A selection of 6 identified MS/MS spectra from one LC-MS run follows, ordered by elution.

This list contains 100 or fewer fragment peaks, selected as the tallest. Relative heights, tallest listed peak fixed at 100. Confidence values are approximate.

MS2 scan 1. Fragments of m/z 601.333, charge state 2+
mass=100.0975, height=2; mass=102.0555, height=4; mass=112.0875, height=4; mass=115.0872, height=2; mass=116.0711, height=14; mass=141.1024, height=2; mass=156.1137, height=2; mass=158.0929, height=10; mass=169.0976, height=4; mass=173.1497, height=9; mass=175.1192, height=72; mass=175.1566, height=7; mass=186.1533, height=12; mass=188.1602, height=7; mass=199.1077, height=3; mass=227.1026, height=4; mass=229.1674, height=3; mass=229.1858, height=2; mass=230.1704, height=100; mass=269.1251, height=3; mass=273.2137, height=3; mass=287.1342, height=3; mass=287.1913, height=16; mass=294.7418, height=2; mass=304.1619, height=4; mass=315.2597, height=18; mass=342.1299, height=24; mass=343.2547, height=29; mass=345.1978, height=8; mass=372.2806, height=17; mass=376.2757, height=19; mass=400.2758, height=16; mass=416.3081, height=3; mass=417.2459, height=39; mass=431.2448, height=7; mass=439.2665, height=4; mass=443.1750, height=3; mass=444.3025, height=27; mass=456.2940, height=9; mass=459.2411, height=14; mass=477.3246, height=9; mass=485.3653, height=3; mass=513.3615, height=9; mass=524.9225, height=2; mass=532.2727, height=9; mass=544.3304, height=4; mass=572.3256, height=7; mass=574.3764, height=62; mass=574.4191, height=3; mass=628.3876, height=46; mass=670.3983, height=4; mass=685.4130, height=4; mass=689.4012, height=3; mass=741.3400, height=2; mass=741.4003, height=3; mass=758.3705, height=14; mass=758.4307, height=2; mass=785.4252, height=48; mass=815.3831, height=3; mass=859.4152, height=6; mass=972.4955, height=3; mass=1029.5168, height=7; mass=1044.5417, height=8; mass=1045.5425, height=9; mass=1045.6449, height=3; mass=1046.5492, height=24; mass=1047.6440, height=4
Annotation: 102.0555 -> imm(E), 112.0875 -> imm(R-NH3), 158.0929 -> y1-NH3, 175.1192 -> y1, 230.1704 -> intact tag, 287.1342 -> y2-NH3, 304.1619 -> y2, 315.2597 -> a1, 342.1299 -> internal PED, 343.2547 -> b1, 416.3081 -> a2, 417.2459 -> y3, 443.1750 -> internal TPED, 444.3025 -> b2, 513.3615 -> a3, 532.2727 -> y4, 670.3983 -> b4, 741.3400 -> y6-NH3, 758.3705 -> y6, 785.4252 -> b5, 859.4152 -> y7
Potential peptides: {"[+229.1629]-LTPEDIER": "secure, 99%"}
PTMs: a TMT 6/10/11-plex tag on the N-terminus
Molecular formula: C49[13C]4H89N12[15N]O18
Calculated mass: 1200.6553 Da
Backbone bonds with an ion: 6 of 7
Source protein: Endoplasmic reticulum chaperone BIP (hspa5, Q7SZD3)
Protein positions: 531-538
Neutral mass: 1200.651 Da

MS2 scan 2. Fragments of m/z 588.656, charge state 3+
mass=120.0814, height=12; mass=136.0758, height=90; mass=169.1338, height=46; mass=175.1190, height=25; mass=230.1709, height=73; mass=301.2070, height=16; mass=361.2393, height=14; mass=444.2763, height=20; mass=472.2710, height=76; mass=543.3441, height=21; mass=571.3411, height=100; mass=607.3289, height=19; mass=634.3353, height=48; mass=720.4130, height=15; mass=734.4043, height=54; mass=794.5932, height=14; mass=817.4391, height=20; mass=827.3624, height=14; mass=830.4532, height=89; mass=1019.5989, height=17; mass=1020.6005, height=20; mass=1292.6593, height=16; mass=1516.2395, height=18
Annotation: 136.0758 -> imm(Y), 175.1190 -> y1, 230.1709 -> intact tag, 444.2763 -> a3, 472.2710 -> b3, 543.3441 -> a4, 571.3411 -> b4, 634.3353 -> y6, 734.4043 -> b5, 817.4391 -> b6-H2O, 830.4532 -> y8
Potential peptides: {"[+229.1629]-GGQVYTVPVGGMLTR": "probable, 90%"}
PTMs: a TMT 6/10/11-plex tag on the N-terminus
Molecular formula: C75[13C]4H131N20[15N]O22S
Calculated mass: 1762.9603 Da
Backbone bonds with an ion: 6 of 14
Source protein: Proteasome subunit beta (psmb6, O57332)
Protein positions: 131-145
Neutral mass: 1762.946 Da

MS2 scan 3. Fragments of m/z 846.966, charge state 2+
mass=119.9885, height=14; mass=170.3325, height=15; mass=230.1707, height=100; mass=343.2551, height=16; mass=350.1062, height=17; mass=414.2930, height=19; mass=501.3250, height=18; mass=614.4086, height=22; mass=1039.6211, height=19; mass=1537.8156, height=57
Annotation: 230.1707 -> intact tag, 343.2551 -> b1, 414.2930 -> b2, 501.3250 -> b3, 614.4086 -> b4
Potential peptides: {"[+229.1629]-LASLVTMTQALC[+57.0215]R": "probable, 90%"}
PTMs: a TMT 6/10/11-plex tag on the N-terminus and carbamidomethylation on C12
Molecular formula: C69[13C]4H130N19[15N]O21S2
Calculated mass: 1691.9265 Da
Backbone bonds with an ion: 4 of 12
Neutral mass: 1691.917 Da

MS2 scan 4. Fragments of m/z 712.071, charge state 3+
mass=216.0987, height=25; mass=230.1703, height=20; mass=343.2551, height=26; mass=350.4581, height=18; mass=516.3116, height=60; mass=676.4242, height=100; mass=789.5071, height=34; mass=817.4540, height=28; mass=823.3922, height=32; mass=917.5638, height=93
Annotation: 216.0987 -> internal SQ, 230.1703 -> intact tag, 343.2551 -> b1, 676.4242 -> b4, 789.5071 -> b5, 817.4540 -> y7, 917.5638 -> b7
Potential peptides: {"[+229.1629]-LYIGLAGLATDVQTVSQR": "probable, 90%"}
PTMs: a TMT 6/10/11-plex tag on the N-terminus
Molecular formula: C92[13C]4H161N24[15N]O29
Calculated mass: 2133.1997 Da
Backbone bonds with an ion: 5 of 17
Source protein: Proteasome subunit beta (psmb3, Q7ZUJ8)
Protein positions: 49-66
Neutral mass: 2133.191 Da

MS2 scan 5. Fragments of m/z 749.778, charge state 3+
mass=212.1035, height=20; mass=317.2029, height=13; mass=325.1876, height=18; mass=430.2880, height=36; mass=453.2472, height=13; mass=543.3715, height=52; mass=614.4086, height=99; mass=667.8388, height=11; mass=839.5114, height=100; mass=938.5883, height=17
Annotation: 212.1035 -> internal PN, 317.2029 -> b1, 325.1876 -> internal PLN, 430.2880 -> b2, 453.2472 -> internal PNIQ, 543.3715 -> b3, 614.4086 -> b4, 839.5114 -> y7, 938.5883 -> b7
Potential peptides: {"[+229.1629]-SLLAPLNLEIDPNIQIVR": "probable, 90%"}
PTMs: a TMT 6/10/11-plex tag on the N-terminus
Molecular formula: C99[13C]4H176N25[15N]O29
Calculated mass: 2246.3201 Da
Backbone bonds with an ion: 6 of 17
Source protein: Keratin, type II cytoskeletal 8 (krt8, Q6NWF6)
Protein positions: 95-112
Neutral mass: 2246.312 Da

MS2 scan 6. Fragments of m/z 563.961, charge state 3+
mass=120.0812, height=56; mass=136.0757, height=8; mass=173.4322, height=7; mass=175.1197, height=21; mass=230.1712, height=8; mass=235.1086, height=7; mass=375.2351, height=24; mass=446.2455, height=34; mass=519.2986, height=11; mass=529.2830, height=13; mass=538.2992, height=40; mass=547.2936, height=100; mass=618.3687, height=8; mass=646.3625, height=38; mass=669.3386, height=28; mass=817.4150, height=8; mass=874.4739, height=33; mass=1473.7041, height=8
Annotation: 120.0812 -> imm(F), 136.0757 -> imm(Y), 175.1197 -> y1, 230.1712 -> intact tag, 375.2351 -> y3, 446.2455 -> b2, 519.2986 -> a3, 529.2830 -> b3-H2O, 538.2992 -> y4, 547.2936 -> b3, 618.3687 -> a4, 646.3625 -> b4, 669.3386 -> y5, 874.4739 -> b6
Potential peptides: {"[+229.1629]-SETVLDFMYSLR": "secure, 99%"}
PTMs: a TMT 6/10/11-plex tag on the N-terminus
Molecular formula: C73[13C]4H121N16[15N]O23S
Calculated mass: 1688.8646 Da
Backbone bonds with an ion: 8 of 11
Source protein: Piwi-like protein 1 (piwil1, Q8UVX0)
Protein positions: 274-285
Neutral mass: 1688.861 Da

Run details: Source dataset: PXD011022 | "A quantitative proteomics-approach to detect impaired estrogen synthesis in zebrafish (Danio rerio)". Taxon: Danio rerio. Tissue homogenized in urea/thiourea/CHAPS/TEAB; TCEP reduction, iodoacetamide alkylation, overnight trypsin digestion; TMT-6plex labelling and pooling; nanoLC gradient 5–95% acetonitrile, data-dependent acquisition on Q Exactive. Protease for the digest: trypsin. The mass spectrometer was Q Exactive.